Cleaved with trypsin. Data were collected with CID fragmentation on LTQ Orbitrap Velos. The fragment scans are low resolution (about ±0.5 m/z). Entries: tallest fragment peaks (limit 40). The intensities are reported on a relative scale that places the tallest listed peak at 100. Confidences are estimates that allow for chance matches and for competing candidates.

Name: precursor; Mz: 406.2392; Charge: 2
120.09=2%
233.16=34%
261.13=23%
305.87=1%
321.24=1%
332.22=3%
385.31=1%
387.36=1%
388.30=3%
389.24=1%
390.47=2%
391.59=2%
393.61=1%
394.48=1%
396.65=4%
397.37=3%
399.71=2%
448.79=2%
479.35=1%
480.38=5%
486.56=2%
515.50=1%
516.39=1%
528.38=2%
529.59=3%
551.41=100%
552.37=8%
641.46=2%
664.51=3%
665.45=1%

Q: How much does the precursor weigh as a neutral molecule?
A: Computed: 810.464 Da. Method: (m/z − 1.00728) × 2.

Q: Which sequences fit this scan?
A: {"FIAGYIK": "85%", "FLAGYIK": "10%"}
Leucine and isoleucine cannot be told apart here.

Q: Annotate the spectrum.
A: 233.16 is a2, 261.13 is b2, 332.22 is b3, 397.37 is parent-H2O^2, 480.38 is y4, 551.41 is y5, 552.37 is b5, 664.51 is y6